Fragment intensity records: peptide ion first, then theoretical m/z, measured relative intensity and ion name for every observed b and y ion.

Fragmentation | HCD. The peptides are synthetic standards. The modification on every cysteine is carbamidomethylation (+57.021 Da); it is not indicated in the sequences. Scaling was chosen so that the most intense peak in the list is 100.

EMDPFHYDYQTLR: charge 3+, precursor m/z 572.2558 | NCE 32
175.119 33 y1
195.129 2 y3(2+)
259.158 2 y4(2+)
261.090 4 b2
288.203 17 y2
340.690 3 y5(2+)
389.251 86 y3
479.735 1 y7(2+)
517.309 50 y4
548.265 100 y8(2+)
621.799 22 y9(2+)
670.325 79 y10(2+)
680.373 44 y5
727.839 28 y11(2+)
793.359 5 y12(2+)
795.400 35 y6
958.463 63 y7
1035.388 1 b8
1095.522 24 y8
1198.451 1 b9
1242.590 5 y9

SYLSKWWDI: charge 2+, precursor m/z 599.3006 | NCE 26
132.102 39 y1
247.129 28 y2
251.103 100 b2
364.187 15 b3
474.253 17 y7(2+)
834.414 84 y6
947.499 97 y7
951.472 20 b7
1066.499 45 b8

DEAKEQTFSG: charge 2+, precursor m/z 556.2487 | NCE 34
163.071 100 y2
245.077 65 b2
310.140 9 y3
316.114 11 b3
351.159 4 b6(2+)
401.682 7 b7(2+)
411.187 1 y4
444.209 8 b4
518.733 2 b9(2+)
539.246 2 y5
573.251 13 b5
701.310 17 b6
796.384 7 y7
802.358 34 b7
867.421 14 y8
949.426 6 b8

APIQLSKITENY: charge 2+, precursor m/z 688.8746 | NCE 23
169.097 42 b2
182.081 55 y1
282.181 41 b3
296.124 81 y2
410.240 66 b4
425.167 17 y3
476.795 4 b9(2+)
523.324 70 b5
526.214 38 y4
541.316 30 b10(2+)
548.288 8 y9(2+)
598.338 98 b11(2+)
604.830 25 y10(2+)
610.356 14 b6
639.298 10 y5
653.356 96 y11(2+)
738.451 24 b7
767.393 28 y6
851.535 59 b8
854.425 100 y7
952.583 44 b9
967.509 87 y8
1081.625 65 b10
1095.568 79 y9
1208.652 45 y10

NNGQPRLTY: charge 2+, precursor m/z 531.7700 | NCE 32
182.081 42 y1
229.093 17 b2
283.129 6 y2
286.115 10 b3
552.314 3 y4
649.367 100 y5
777.425 12 y6
834.447 46 y7
881.459 3 b8
948.490 5 y8

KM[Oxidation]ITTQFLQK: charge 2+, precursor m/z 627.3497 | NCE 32
147.113 61 y1
275.171 55 y2
276.138 41 b2
296.162 1 b5(2+)
360.191 5 b6(2+)
388.255 37 y3
389.222 27 b3
433.726 10 b7(2+)
490.268 16 b8(2+)
490.269 16 b4
535.324 36 y4
554.297 3 b9(2+)
591.317 25 b5
663.382 15 y5
719.376 45 b6
764.430 41 y6
865.478 84 y7
866.444 71 b7
978.562 100 y8
1107.587 10 b9
1125.597 45 y9

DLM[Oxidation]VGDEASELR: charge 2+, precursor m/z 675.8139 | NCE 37
175.119 21 y1
229.118 24 b2
288.203 30 y2
376.154 44 b3
417.246 4 y3
504.278 11 y4
575.315 26 y5
704.357 41 y6
819.384 17 y7
876.406 100 y8
975.474 55 y9
1122.510 2 y10

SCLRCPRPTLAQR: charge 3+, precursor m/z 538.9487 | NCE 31
175.119 95 y1
248.070 44 b2
343.203 15 y6(2+)
374.215 16 y3
465.723 88 b7(2+)
469.780 21 y8(2+)
487.299 16 y4
549.795 42 y9(2+)
588.346 8 y5
621.316 30 b10(2+)
656.834 74 b11(2+)
677.286 17 b5
685.399 93 y6
720.864 100 b12(2+)

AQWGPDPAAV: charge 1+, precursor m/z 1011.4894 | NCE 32
200.103 31 b2
260.160 4 y3
357.213 100 y4
386.182 9 b3
443.204 19 b4
569.293 32 y6
626.314 27 y7
655.283 6 b6
812.394 36 y8
823.373 11 b8
894.410 12 b9

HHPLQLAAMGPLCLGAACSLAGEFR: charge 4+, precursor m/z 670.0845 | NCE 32
175.119 14 y1
243.135 3 b4(2+)
275.125 20 b2
307.164 30 b5(2+)
322.187 31 y2
363.706 49 b6(2+)
372.178 4 b3
399.224 55 b7(2+)
434.743 48 b8(2+)
451.230 7 y3
485.262 7 b4
500.263 14 b9(2+)
508.251 74 y4
528.774 31 b10(2+)
577.300 10 b11(2+)
579.289 100 y5
613.320 32 b5
633.842 16 b12(2+)
692.373 28 y6
706.326 3 y13(2+)
713.858 34 b13(2+)
726.405 22 b6
770.400 10 b14(2+)
779.405 55 y7
797.442 16 b7
798.911 28 b15(2+)
811.395 8 y15(2+)
834.429 21 b16(2+)
839.906 5 y16(2+)
868.479 34 b8
869.948 9 b17(2+)
905.426 4 y17(2+)
939.435 54 y8
993.479 6 b19(2+)
999.519 20 b9
1010.472 29 y9
1056.541 26 b10
1081.510 14 y10
1138.531 43 y11
1251.615 15 y12
1266.678 5 b12
1411.646 10 y13